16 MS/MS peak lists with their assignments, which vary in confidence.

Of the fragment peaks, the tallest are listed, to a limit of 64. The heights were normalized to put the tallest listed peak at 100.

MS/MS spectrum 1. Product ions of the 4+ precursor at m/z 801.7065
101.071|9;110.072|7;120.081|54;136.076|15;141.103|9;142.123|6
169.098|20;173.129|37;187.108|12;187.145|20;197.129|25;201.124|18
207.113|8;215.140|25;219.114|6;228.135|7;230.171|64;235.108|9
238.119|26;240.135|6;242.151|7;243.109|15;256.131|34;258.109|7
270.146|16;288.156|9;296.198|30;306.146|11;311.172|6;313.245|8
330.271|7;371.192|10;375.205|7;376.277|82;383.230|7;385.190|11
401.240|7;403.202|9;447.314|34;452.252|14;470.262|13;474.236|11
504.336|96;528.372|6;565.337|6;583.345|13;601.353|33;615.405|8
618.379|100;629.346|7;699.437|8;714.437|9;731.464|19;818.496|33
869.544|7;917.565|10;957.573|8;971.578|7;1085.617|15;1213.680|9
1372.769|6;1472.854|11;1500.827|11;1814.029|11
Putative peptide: LTVSSLQESGLK[TMT6plex]VNQPASFAVSLNGAK[TMT6plex] (probable)
Organism: Homo sapiens
Measured neutral mass: 3202.797 Da
Marked peaks: 101.071 immonium Q, 120.081 immonium F, 141.103 int(PA-CO), 169.098 int(PA), 173.129 int(TV-CO), 187.108 int(VS), 187.145 a2, 197.129 b2-H2O, 201.124 int(TV), 207.113 int(SF-CO), 215.140 b2, 219.114 int(FA), 228.135 int(LN), 230.171 cleaved tag, 235.108 int(SF), 238.119 int(PAS-H2O), 242.151 int(LQ), 243.109 int(NQ), 256.131 int(PAS), 258.109 int(QE), 270.146 int(TVS-H2O), 288.156 int(TVS), 296.198 b3-H2O, 306.146 int(ASF), 371.192 int(LQE), 376.277 y1, 383.230 b4-H2O, 401.240 b4, 447.314 y2, 470.262 b5-H2O, 474.236 int(PASFA), 504.336 y3, 528.372 int(GLK[TMT6plex]), 583.345 b6-H2O, 601.353 b6, 615.405 int(SGLK[TMT6plex]), 618.379 y4, 699.437 int(K[TMT6plex]VNQ), 714.437 y5-NH3, 731.464 y5, 818.496 y6, 917.565 y7, 971.578 y8-NH3, 1472.854 b12, 1814.029 b15

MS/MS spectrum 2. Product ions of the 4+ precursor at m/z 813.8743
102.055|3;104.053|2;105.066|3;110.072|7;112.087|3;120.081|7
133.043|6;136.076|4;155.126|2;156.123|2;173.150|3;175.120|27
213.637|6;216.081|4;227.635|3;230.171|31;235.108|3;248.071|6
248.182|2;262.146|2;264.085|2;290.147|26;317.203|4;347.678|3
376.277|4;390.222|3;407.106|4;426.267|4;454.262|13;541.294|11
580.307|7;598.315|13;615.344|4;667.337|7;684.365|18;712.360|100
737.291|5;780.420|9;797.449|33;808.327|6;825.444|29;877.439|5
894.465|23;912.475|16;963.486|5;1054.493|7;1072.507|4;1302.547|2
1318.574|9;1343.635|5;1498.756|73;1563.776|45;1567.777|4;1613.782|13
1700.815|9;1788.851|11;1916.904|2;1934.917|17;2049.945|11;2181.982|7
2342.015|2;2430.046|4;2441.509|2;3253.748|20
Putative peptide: [TMT6plex]-SHSGNISC[Carbamidomethyl]MDFSSN[Deamidated]GK[TMT6plex]YLATC[Carbamidomethyl]ADDR (confident)
Organism: Homo sapiens
Measured neutral mass: 3251.468 Da
Marked peaks: 104.053 immonium M, 110.072 immonium H, 112.087 immonium R-NH3, 120.081 immonium F, 133.043 immonium C(cam), 136.076 immonium Y, 175.120 y1, 227.635 b2 2+, 230.171 cleaved tag, 235.108 int(FS), 248.071 int(SC[Carbamidomethyl]), 262.146 b3-H2O 2+, 290.147 y2, 317.203 b1, 347.678 b5-H2O 2+, 407.106 int(C[Carbamidomethyl]MD), 426.267 a2, 454.262 b2, 541.294 b3, 580.307 b4-H2O, 598.315 b4, 684.365 a5, 712.360 b5, 737.291 y6, 797.449 a6, 808.327 y7, 825.444 b6, 894.465 b7-H2O, 912.475 b7, 1054.493 b8-H2O, 1072.507 b8, 1318.574 b10, 1498.756 y11, 1613.782 y12, 1700.815 y13, 1916.904 y15-H2O, 1934.917 y15, 2049.945 y16

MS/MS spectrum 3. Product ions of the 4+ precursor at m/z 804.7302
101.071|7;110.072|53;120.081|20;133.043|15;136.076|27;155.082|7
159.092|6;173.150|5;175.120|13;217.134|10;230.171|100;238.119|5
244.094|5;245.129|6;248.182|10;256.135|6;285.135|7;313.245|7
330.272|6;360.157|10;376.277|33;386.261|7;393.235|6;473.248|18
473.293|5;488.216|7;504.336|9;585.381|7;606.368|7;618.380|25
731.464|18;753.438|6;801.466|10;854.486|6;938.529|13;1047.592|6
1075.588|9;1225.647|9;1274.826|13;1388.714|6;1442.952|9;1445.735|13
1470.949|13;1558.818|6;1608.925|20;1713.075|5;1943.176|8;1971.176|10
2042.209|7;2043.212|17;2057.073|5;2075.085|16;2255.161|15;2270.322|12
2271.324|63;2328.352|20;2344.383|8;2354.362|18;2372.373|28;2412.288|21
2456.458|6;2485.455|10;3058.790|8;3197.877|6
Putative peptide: [TMT6plex]-ELIIGDRQTGK[TMT6plex]TSIAIDTIINQK[TMT6plex] selected as M+1 (probable)
Organism: Homo sapiens
Measured neutral mass: 3214.892 Da (M+1 peak)
Marked peaks: 101.071 immonium Q, 230.171 cleaved tag, 376.277 y1, 504.336 y2, 585.381 b3, 618.380 y3, 731.464 y4, 1943.176 y14-NH3, 1971.176 b14, 2042.209 b15, 2043.212 y15-H2O, 2270.322 b17, 2271.324 b17 iso1

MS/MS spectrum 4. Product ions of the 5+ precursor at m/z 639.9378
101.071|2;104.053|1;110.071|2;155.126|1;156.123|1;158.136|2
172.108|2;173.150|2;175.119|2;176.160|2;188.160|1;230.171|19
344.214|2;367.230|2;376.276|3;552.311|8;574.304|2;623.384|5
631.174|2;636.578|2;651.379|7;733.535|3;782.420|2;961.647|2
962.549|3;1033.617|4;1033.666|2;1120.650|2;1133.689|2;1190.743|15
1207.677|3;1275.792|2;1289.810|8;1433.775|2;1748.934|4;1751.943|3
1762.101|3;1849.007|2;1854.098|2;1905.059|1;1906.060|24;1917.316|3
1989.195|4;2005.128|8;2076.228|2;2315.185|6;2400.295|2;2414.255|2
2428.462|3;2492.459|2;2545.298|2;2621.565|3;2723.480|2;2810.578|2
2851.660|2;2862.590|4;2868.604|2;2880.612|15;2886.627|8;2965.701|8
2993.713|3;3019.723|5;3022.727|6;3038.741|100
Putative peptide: [TMT6plex]-HQGVMVGMGQK[TMT6plex]DSYVGDEAQ[Deamidated]SK[TMT6plex]R (unlikely); alternatively [TMT6plex]-HQGVMVGMGQ[Deamidated]K[TMT6plex]DSYVGDEAQSK[TMT6plex]R (unlikely); alternatively [TMT6plex]-HQGVMVGMGQK[TMT6plex]DSYVGDEAQSK[TMT6plex]R selected as M+1 (unlikely)
Measured neutral mass: 3194.653 Da
Marked peaks for the first candidate: 101.071 immonium Q, 104.053 immonium M, 110.071 immonium H, 175.119 y1, 230.171 cleaved tag, 367.230 b1, 552.311 b3, 623.384 a4, 651.379 b4, 782.420 b5, 2315.185 y17, 2414.255 y18, 2545.298 y19

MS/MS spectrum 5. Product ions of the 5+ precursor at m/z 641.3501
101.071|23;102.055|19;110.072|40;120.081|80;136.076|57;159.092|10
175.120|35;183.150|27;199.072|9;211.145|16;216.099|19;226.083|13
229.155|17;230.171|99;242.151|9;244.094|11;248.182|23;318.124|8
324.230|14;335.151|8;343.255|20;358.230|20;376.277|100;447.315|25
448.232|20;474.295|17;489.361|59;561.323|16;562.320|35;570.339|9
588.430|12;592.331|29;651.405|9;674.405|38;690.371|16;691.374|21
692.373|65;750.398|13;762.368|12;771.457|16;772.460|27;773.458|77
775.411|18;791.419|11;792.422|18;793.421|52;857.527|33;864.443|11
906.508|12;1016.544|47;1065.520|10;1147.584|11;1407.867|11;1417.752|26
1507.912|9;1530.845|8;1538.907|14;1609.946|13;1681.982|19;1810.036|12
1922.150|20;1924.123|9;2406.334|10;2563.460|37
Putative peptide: [TMT6plex]-QAYTGNNSSQIQAAMK[TMT6plex]GFEEVIK[TMT6plex] selected as M+1 (confident)
Organism: Homo sapiens
Measured neutral mass: 3201.714 Da (M+1 peak)
Marked peaks: 101.071 immonium Q, 102.055 immonium E, 120.081 immonium F, 136.076 immonium Y, 230.171 cleaved tag, 358.230 b1, 376.277 y1, 489.361 y2, 588.430 y3, 592.331 b3, 750.398 b5, 864.443 b6, 1065.520 b8, 1407.867 y8, 1538.907 y9, 1609.946 y10

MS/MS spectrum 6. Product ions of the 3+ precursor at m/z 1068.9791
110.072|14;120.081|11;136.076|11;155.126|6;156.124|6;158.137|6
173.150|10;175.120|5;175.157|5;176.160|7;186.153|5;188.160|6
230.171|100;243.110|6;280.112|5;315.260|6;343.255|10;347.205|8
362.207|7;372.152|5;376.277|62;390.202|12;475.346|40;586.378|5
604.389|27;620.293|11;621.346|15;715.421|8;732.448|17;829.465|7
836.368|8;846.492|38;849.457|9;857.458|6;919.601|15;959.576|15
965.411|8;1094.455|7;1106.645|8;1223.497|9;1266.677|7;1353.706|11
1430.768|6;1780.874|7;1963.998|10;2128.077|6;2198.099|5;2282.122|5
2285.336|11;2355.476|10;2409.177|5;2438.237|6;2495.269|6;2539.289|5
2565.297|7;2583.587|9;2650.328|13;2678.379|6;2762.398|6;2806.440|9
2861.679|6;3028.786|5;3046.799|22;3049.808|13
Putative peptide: [TMT6plex]-LYDIDVAK[TMT6plex]VNTLIRPDGEK[TMT6plex]K[TMT6plex] selected as M+1 (possible)
Measured neutral mass: 3203.915 Da (M+1 peak)
Marked peaks: 136.076 immonium Y, 230.171 cleaved tag, 315.260 a1, 343.255 b1, 376.277 y1, 621.346 b3, 849.457 b5, 919.601 y4, 2285.336 b16, 2355.476 y15, 2583.587 y17, 2861.679 y19

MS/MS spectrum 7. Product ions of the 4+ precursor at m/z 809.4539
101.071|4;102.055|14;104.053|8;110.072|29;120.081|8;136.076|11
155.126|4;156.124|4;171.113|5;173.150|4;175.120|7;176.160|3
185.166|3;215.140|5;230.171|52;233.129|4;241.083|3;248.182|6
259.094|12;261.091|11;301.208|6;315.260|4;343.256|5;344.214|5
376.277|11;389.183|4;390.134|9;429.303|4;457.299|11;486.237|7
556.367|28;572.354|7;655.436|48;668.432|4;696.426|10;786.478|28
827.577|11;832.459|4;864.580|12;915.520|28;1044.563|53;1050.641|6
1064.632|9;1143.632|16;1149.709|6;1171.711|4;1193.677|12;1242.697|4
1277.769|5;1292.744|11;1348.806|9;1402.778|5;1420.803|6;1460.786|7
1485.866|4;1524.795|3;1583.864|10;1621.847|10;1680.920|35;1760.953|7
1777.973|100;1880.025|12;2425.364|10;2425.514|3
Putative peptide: [TMT6plex]-NIVVMEEVVITPPYQVENC[Carbamidomethyl]K[TMT6plex]GK[TMT6plex] selected as M+1 (confident)
Organism: Homo sapiens
Measured neutral mass: 3233.786 Da (M+1 peak)
Marked peaks: 101.071 immonium Q, 102.055 immonium E, 104.053 immonium M, 136.076 immonium Y, 215.140 int(IT), 230.171 cleaved tag, 241.083 int(EE-H2O), 259.094 int(EE), 261.091 int(ME), 344.214 b1, 376.277 y1, 389.183 int(PYQ), 390.134 int(MEE), 429.303 a2, 457.299 b2, 486.237 int(PPYQ), 556.367 b3, 655.436 b4, 786.478 b5, 915.520 b6, 1044.563 b7, 1064.632 y5, 1143.632 b8, 1193.677 y6, 1242.697 b9, 1292.744 y7, 1420.803 y8, 1583.864 y9, 1680.920 y10, 1760.953 y11-NH3, 1777.973 y11

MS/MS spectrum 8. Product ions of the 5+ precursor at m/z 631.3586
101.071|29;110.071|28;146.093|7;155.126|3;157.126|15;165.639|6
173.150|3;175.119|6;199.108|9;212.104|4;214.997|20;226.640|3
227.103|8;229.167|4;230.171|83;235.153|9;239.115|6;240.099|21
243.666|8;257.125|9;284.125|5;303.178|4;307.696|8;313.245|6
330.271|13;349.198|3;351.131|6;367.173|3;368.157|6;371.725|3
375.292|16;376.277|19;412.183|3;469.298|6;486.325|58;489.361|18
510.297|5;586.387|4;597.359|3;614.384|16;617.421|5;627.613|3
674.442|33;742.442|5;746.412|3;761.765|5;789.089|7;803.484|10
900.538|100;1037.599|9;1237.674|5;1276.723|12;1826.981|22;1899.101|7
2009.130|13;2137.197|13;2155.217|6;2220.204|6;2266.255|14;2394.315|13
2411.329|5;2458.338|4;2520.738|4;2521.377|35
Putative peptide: [TMT6plex]-KQQQQQQQGHK[TMT6plex]APAAHPEGQLK[TMT6plex] (likely); alternatively K[TMT6plex]QQQQQQQGHK[TMT6plex]APAAHPEGQLK[TMT6plex] (unlikely)
The site of the modification is ambiguous.
Organism: Homo sapiens
Measured neutral mass: 3151.757 Da
Marked peaks for the first candidate: 101.071 immonium Q, 110.071 immonium H, 199.108 int(PE-CO), 227.103 int(PE), 230.171 cleaved tag, 235.153 b2-NH3 2+, 243.666 b2 2+, 257.125 int(QQ), 284.125 int(PEG), 307.696 b3 2+, 330.271 a1, 371.725 b4 2+, 376.277 y1, 412.183 int(PEGQ), 469.298 b2-NH3, 486.325 b2, 489.361 y2, 510.297 y7-H2O 2+, 586.387 a3, 597.359 b3-NH3, 614.384 b3, 617.421 y3, 674.442 y4, 742.442 b4, 761.765 y17 3+, 803.484 y5, 900.538 y6, 1037.599 y7, 1276.723 y10, 1899.101 y14, 2137.197 y16-H2O, 2155.217 y16, 2266.255 y17-NH3, 2394.315 y18-NH3, 2411.329 y18, 2521.377 y19-H2O

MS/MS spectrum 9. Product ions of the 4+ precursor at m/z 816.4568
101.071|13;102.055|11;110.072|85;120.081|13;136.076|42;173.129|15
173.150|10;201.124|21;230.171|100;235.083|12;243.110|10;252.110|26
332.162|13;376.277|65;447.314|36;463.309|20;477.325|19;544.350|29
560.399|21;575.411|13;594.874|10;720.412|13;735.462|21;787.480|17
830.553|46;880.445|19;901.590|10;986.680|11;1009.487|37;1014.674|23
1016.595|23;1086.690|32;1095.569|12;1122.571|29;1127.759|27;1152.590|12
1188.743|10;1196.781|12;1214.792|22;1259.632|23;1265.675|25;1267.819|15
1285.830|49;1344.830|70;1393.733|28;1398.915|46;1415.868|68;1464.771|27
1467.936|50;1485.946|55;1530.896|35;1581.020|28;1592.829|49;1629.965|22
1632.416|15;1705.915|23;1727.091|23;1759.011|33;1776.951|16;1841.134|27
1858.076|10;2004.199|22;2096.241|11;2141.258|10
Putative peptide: K[TMT6plex]K[TMT6plex]DALLSALSIQNYHLEC[Carbamidomethyl]NETK[TMT6plex] (confident)
Organism: Homo sapiens
Measured neutral mass: 3261.798 Da
Marked peaks: 101.071 immonium Q, 102.055 immonium E, 110.072 immonium H, 136.076 immonium Y, 173.129 int(LS-CO), 201.124 int(LS), 230.171 cleaved tag, 243.110 int(QN), 376.277 y1, 477.325 y2, 720.412 y4, 830.553 b3, 880.445 y5, 901.590 b4, 986.680 a5, 1009.487 y6, 1014.674 b5, 1122.571 y7, 1127.759 b6, 1196.781 b7-H2O, 1214.792 b7, 1259.632 y8, 1267.819 b8-H2O, 1285.830 b8, 1398.915 b9, 1467.936 b10-H2O, 1485.946 b10, 1581.020 b11-H2O, 1727.091 b12, 1841.134 b13, 2004.199 b14, 2141.258 b15

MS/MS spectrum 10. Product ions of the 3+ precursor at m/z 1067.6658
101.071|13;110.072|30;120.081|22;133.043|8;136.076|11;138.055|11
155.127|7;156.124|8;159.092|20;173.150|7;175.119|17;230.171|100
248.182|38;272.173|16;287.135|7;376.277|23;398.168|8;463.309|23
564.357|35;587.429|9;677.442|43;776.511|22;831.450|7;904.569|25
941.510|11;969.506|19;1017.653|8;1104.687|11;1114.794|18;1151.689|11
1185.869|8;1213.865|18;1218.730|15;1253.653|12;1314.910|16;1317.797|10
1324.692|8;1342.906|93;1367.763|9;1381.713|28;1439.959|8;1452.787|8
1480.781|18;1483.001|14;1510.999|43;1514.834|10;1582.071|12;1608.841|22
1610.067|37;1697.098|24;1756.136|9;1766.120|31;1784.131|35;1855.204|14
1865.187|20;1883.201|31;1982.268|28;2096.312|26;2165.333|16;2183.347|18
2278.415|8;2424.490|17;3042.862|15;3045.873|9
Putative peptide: [TMT6plex]-K[TMT6plex]VAK[TMT6plex]VEPAVSSVVNSIQVLTSK[TMT6plex] selected as M+1 (confident)
Organism: Homo sapiens
Measured neutral mass: 3199.976 Da (M+1 peak)
Marked peaks: 101.071 immonium Q, 230.171 cleaved tag, 376.277 y1, 463.309 y2, 564.357 y3, 587.429 b1, 677.442 y4, 776.511 y5, 904.569 y6, 1017.653 y7, 1104.687 y8, 1114.794 b4, 1185.869 a5, 1213.865 b5, 1218.730 y9, 1314.910 a6, 1317.797 y10, 1342.906 b6, 1439.959 b7, 1483.001 a8, 1510.999 b8, 1582.071 a9, 1610.067 b9, 1697.098 b10, 1756.136 a11, 1766.120 b11-H2O, 1784.131 b11, 1855.204 a12, 1865.187 b12-H2O, 1883.201 b12, 1982.268 b13, 2096.312 b14, 2165.333 b15-H2O, 2183.347 b15, 2278.415 b16-H2O, 2424.490 b17

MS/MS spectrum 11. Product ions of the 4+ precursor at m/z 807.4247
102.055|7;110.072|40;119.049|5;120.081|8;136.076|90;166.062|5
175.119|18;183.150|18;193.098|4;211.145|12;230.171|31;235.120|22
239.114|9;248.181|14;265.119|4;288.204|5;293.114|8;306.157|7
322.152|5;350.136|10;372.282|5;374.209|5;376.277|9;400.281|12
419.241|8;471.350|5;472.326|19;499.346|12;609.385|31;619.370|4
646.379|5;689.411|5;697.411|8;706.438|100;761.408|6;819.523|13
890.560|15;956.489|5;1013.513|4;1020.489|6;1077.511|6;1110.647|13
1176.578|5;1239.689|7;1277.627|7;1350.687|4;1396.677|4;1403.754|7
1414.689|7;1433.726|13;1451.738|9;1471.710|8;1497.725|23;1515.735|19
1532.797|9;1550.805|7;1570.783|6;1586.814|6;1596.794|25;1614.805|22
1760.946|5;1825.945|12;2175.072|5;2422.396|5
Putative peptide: [TMT6plex]-GIVM[Oxidation]DSGDGVTHTVPIYEGYALPHAILR (confident)
Measured neutral mass: 3225.670 Da
Marked peaks: 102.055 immonium E, 110.072 immonium H, 136.076 immonium Y, 175.119 y1, 183.150 int(PI-CO), 211.145 int(PI), 230.171 cleaved tag, 235.120 int(PH), 239.114 int(TH), 265.119 int(YE-CO), 288.204 y2, 293.114 int(YE), 306.157 int(PHA), 350.136 int(YEG), 372.282 a2, 374.209 int(PIY), 400.281 b2, 419.241 int(ALPH), 471.350 a3, 472.326 y4, 499.346 b3, 609.385 y5, 646.379 b4, 689.411 y6-NH3, 697.411 b5-CH4SO, 706.438 y6, 761.408 b5, 819.523 y7, 890.560 y8, 956.489 b8-CH4SO, 1013.513 b9-CH4SO, 1020.489 b8, 1077.511 b9, 1110.647 y10, 1176.578 b10, 1239.689 y11, 1277.627 b11, 1350.687 b12-CH4SO, 1396.677 b12-H2O, 1414.689 b12, 1451.738 b13-CH4SO, 1497.725 b13-H2O, 1515.735 b13, 1550.805 b14-CH4SO, 1586.814 a14, 1596.794 b14-H2O, 1614.805 b14, 1760.946 b16-CH4SO

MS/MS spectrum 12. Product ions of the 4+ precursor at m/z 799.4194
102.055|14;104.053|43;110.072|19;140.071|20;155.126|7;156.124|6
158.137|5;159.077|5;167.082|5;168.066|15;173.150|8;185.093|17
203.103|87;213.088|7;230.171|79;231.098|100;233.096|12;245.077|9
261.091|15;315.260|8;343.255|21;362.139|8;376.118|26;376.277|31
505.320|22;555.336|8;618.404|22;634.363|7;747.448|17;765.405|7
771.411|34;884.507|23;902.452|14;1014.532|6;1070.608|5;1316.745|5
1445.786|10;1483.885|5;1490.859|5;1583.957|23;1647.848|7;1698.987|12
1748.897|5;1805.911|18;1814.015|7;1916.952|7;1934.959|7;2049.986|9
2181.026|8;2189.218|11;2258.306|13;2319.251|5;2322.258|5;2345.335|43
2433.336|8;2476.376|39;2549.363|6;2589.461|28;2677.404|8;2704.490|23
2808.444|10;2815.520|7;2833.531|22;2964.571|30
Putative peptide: TEMEDLMSSK[TMT6plex]DDVGK[TMT6plex]SVHELEK[TMT6plex] (confident)
Organism: Homo sapiens
Measured neutral mass: 3193.648 Da
Marked peaks: 102.055 immonium E, 104.053 immonium M, 110.072 immonium H, 203.103 a2, 213.088 b2-H2O, 230.171 cleaved tag, 231.098 b2, 233.096 int(EM-CO), 245.077 int(ED), 261.091 int(EM), 362.139 b3, 376.118 int(MED), 376.277 y1, 505.320 y2, 618.404 y3, 747.448 y4, 884.507 y5, 1070.608 y7, 1583.957 y10, 1698.987 y11, 1814.015 y12, 2258.306 y14, 2345.335 y15, 2476.376 y16, 2589.461 y17, 2704.490 y18, 2815.520 y19-H2O, 2833.531 y19, 2964.571 y20

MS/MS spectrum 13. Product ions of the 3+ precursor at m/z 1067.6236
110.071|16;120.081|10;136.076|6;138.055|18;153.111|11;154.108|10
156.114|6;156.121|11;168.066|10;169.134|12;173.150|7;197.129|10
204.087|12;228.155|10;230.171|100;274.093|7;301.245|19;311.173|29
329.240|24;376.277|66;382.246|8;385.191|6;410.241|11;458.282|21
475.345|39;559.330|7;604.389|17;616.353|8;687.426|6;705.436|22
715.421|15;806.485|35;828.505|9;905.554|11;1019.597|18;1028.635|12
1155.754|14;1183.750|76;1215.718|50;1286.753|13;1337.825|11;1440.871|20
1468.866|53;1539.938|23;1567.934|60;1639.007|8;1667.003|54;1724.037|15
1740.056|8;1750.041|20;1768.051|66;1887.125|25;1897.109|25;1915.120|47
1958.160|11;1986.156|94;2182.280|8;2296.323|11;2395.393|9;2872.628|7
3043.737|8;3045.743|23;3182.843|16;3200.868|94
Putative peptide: no peptide assigned
Measured neutral mass: 3199.849 Da

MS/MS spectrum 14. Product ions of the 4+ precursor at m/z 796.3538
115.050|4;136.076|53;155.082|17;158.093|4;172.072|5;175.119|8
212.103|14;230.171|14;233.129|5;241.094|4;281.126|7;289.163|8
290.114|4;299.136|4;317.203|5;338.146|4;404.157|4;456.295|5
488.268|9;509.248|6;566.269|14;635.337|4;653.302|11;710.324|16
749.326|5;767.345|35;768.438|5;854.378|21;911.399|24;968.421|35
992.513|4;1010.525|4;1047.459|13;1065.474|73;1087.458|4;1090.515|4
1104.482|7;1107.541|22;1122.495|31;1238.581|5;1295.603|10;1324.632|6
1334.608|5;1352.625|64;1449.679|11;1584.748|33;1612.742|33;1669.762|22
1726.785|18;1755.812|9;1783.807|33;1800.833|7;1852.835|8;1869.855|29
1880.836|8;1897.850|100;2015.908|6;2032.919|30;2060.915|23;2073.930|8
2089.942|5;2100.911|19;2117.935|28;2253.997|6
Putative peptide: [TMT6plex]-SGNFGGSRN[Deamidated]MGGPYGGGNYGPGGSGGSGGYGGR (confident)
Organism: Homo sapiens
Measured neutral mass: 3181.386 Da
Marked peaks: 115.050 int(GG), 136.076 immonium Y, 155.082 int(GP), 158.093 y1-NH3, 172.072 int(GN), 175.119 y1, 212.103 int(GGP), 230.171 cleaved tag, 289.163 y3, 299.136 int(PGGS), 317.203 b1, 488.268 b3, 509.248 y5, 566.269 y6, 635.337 b4, 653.302 y7, 710.324 y8, 767.345 y9, 854.378 y10, 911.399 y11, 968.421 y12, 992.513 b8, 1047.459 y13-H2O, 1065.474 y13, 1090.515 b9-NH3, 1104.482 y14-H2O, 1107.541 b9, 1122.495 y14, 1238.581 b10, 1295.603 b11, 1324.632 a12, 1334.608 b12-H2O, 1352.625 b12, 1449.679 b13, 1584.748 a14, 1612.742 b14, 1669.762 b15, 1726.785 b16, 1755.812 a17, 1783.807 b17, 1869.855 a18, 1880.836 b18-NH3, 1897.850 b18, 2032.919 a19, 2060.915 b19, 2089.942 a20, 2100.911 b20-NH3, 2117.935 b20, 2253.997 b22-H2O

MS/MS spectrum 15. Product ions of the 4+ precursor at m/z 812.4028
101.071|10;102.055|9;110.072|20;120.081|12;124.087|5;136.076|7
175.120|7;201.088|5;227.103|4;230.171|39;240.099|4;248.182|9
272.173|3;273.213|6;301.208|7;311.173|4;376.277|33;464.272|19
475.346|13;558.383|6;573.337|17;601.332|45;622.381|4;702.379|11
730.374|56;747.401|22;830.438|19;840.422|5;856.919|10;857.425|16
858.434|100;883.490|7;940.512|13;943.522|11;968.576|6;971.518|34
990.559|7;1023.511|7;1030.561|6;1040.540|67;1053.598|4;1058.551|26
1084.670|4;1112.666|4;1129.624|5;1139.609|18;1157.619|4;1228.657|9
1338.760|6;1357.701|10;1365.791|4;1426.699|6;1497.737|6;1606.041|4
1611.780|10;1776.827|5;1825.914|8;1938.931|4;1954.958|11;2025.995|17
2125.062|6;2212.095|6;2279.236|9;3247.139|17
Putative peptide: [TMT6plex]-AYHEQLSVAEITNAC[Carbamidomethyl]FEPANQM[Oxidation]VK[TMT6plex], carrying a sodium ion in place of a proton (+21.982 Da) at an undetermined site (probable)
Measured neutral mass: 3245.582 Da
Marked peaks: 101.071 immonium Q, 102.055 immonium E, 110.072 immonium H, 120.081 immonium F, 136.076 immonium Y, 201.088 int(AE), 230.171 cleaved tag, 273.213 a1, 301.208 b1, 376.277 y1, 464.272 b2, 475.346 y2, 558.383 y3-CH4SO, 573.337 a3, 601.332 b3, 622.381 y3, 702.379 a4, 730.374 b4, 830.438 a5, 840.422 b5-H2O, 858.434 b5, 943.522 a6, 968.576 y7-CH4SO, 971.518 b6, 1023.511 b16-H2O 2+, 1030.561 a7, 1040.540 b7-H2O, 1058.551 b7, 1129.624 a8, 1139.609 b8-H2O, 1157.619 b8, 1228.657 b9, 1357.701 b10, 1426.699 y10-CH4SO, 1497.737 y11-CH4SO, 1611.780 y12-CH4SO, 1776.827 y13, 1825.914 y14-CH4SO, 1954.958 y15-CH4SO, 2025.995 y16-CH4SO, 2125.062 y17-CH4SO, 2212.095 y18-CH4SO

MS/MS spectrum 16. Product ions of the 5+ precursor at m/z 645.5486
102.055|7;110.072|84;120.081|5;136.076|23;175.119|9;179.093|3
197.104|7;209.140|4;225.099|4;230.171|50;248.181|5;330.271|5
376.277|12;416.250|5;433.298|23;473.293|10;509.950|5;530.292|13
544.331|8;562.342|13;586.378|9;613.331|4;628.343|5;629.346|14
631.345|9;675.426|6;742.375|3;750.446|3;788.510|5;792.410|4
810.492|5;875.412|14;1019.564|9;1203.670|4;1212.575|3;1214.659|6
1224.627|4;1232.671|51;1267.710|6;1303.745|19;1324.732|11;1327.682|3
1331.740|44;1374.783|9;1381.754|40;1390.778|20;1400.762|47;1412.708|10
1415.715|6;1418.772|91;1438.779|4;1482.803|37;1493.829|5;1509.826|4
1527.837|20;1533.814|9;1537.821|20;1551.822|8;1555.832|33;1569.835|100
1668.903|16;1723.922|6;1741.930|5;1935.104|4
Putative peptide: [TMT6plex]-WNTEDK[TMT6plex]VSHVSTGGGASLELLEGK[TMT6plex] with a sodium ion in place of a proton (+21.982 Da); the site is not settled (probable)
Measured neutral mass: 3222.707 Da
Marked peaks: 102.055 immonium E, 110.072 immonium H, 197.104 int(SH-CO), 225.099 int(SH), 230.171 cleaved tag, 376.277 y1, 416.250 b1, 433.298 y2, 473.293 int(DK[TMT6plex]), 530.292 b2, 544.331 y3-H2O, 562.342 y3, 613.331 b3-H2O, 631.345 b3, 675.426 y4, 742.375 b4-H2O, 788.510 y5, 875.412 b5, 1214.659 b6-H2O, 1232.671 b6, 1267.710 y10, 1303.745 a7, 1324.732 y11, 1331.740 b7, 1381.754 y12, 1390.778 a8, 1400.762 b8-H2O, 1415.715 b23-H2O 2+, 1418.772 b8, 1482.803 y13, 1527.837 a9, 1537.821 b9-H2O, 1551.822 y14-H2O, 1555.832 b9, 1569.835 y14, 1668.903 y15, 1723.922 b11-H2O, 1741.930 b11

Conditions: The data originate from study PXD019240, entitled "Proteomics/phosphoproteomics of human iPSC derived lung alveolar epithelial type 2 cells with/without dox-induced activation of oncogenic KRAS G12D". Sample organism: Homo sapiens. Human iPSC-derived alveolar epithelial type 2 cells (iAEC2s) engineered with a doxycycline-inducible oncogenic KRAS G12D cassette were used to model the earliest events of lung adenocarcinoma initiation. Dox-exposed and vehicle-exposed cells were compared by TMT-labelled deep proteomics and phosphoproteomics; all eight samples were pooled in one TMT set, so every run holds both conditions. The peptides result from digestion with trypsin. MS/MS acquired on Q Exactive HF-X. Note that fragments of known charge are reported as if singly charged.